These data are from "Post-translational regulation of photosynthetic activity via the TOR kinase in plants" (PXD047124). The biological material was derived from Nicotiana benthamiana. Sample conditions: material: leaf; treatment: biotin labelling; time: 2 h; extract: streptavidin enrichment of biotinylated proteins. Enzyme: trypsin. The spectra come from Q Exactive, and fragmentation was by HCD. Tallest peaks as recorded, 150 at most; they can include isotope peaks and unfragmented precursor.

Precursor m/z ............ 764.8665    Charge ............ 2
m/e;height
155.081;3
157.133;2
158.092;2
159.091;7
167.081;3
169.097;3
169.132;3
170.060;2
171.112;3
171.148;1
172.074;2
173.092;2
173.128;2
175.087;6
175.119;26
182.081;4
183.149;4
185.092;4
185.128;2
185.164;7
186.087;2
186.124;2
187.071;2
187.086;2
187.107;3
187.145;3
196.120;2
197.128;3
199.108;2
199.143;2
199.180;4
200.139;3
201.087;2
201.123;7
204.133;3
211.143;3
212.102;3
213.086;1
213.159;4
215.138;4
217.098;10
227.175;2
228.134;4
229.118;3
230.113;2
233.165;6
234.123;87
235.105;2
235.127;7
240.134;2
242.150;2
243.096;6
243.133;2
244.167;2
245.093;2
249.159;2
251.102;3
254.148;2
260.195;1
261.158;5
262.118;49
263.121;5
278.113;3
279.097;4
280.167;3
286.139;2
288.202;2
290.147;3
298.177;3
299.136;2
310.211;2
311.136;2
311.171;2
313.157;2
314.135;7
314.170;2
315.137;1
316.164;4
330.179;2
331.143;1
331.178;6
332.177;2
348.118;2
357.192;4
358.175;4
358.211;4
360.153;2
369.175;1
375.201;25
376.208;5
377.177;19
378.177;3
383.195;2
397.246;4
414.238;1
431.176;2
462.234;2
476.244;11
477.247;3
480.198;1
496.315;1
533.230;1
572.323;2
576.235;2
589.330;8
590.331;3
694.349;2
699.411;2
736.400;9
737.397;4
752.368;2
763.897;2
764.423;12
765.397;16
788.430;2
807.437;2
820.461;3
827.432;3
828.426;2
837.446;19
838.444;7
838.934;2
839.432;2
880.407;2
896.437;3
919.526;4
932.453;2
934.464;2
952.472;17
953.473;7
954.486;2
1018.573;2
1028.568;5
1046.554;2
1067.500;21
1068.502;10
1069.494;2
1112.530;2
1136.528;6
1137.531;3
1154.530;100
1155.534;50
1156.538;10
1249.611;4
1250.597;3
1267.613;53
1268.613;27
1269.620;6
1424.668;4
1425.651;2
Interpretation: NFISDDTFLVSDR, probability 0.99
Chemical formula: C67H101N17O24
Precursor mass error: -1.4 ppm
Intensity explained: 70%
Bonds covered: 11 of 12
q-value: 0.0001
Source protein: Acetyl-coenzyme A carboxylase carboxyl transferase subunit beta, chloroplastic (accD, Q3C1J3)
Measured neutral mass: 1527.718 Da
Residues the ladder does not order: N1-F2
Annotated peaks: 175.119 = y1, 290.147 = y2, 377.177 = y3, 476.244 = y4, 589.330 = y5, 736.400 = y6, 837.446 = y7, 952.472 = y8, 1067.500 = y9, 1154.530 = y10, 1267.613 = y11, 262.118 = b2, 375.201 = b3, 462.234 = b4, 158.092 = y1-NH3, 360.153 = y3-NH3, 934.464 = y8-H2O, 1136.528 = y10-H2O, 1249.611 = y11-H2O, 1250.597 = y11-NH3, 245.093 = b2-NH3, 357.192 = b3-H2O, 358.175 = b3-NH3, 234.123 = a2, 169.097 = internal-VS-H2O, 173.128 = internal-IS-CO, 185.164 = internal-LV-CO, 187.107 = internal-VS, 201.123 = internal-IS, 213.159 = internal-LV, 233.165 = internal-FI-CO, 261.158 = internal-FI, 431.176 = internal-ISDD, 235.127 = a2 M+1, 263.121 = b2 M+1, 376.208 = b3 M+1, 378.177 = y3 M+1, 477.247 = y4 M+1, 590.331 = y5 M+1, 737.397 = y6 M+1, 838.444 = y7 M+1, 953.473 = y8 M+1, 1068.502 = y9 M+1, 1137.531 = y10-H2O M+1, 1155.534 = y10 M+1, 1156.538 = y10 M+2, 1268.613 = y11 M+1, 1269.620 = y11 M+2